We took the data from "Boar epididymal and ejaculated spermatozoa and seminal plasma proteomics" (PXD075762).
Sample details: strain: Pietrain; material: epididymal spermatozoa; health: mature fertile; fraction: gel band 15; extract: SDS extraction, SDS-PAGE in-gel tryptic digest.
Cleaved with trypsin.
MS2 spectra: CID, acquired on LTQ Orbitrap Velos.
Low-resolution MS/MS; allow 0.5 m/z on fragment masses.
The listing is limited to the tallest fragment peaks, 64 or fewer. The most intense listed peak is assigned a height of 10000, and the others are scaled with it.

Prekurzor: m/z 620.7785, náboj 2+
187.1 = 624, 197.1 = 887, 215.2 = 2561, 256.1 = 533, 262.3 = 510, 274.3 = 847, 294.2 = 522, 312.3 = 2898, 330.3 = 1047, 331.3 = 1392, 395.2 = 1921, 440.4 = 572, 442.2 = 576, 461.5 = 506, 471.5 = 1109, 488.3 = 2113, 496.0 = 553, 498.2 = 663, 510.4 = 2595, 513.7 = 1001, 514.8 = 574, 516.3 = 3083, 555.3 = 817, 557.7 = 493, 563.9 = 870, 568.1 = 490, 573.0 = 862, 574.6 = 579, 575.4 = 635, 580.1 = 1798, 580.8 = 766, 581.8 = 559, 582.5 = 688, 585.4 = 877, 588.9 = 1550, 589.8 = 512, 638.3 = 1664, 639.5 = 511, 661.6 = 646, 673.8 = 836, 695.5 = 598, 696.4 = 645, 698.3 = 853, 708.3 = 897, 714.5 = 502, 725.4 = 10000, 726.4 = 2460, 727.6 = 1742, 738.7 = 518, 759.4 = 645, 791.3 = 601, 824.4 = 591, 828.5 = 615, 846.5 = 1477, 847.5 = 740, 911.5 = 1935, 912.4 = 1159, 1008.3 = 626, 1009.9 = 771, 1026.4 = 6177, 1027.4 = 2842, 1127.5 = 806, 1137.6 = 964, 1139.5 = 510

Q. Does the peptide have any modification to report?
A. Yes. Modification list: oxidation on M9.

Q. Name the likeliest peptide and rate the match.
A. LTDWSQDTM[Oxidation]K - confident

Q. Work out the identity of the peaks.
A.
  187.1 a2
  197.1 b2-18
  215.2 b2
  294.2 y2
  312.3 b3-18
  330.3 b3
  395.2 y3
  488.3 a4
  498.2 b4-18
  510.4 y4
  513.7 y8^2
  516.3 b4
  555.3 y9-18^2
  575.4 a5
  638.3 y5
  639.5 y5 iso1
  708.3 y6-17
  725.4 y6
  726.4 y6 iso1
  828.5 b7-18
  846.5 b7
  847.5 b7 iso1
  911.5 y7
  912.4 y7 iso1
  1026.4 y8
  1027.4 y8 iso1
  1127.5 y9

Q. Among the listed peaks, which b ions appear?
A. b2, b3, b4 and b7.

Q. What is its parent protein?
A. Izumo sperm-egg fusion protein 4 (A0A4X1VNQ0), residues 176 to 185 (shared; other genes: 9).

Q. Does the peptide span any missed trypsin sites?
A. No missed sites.

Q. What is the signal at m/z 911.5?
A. mz=911.5; ion=y7; description=the last 7 residues (WSQDTMK), charge 1+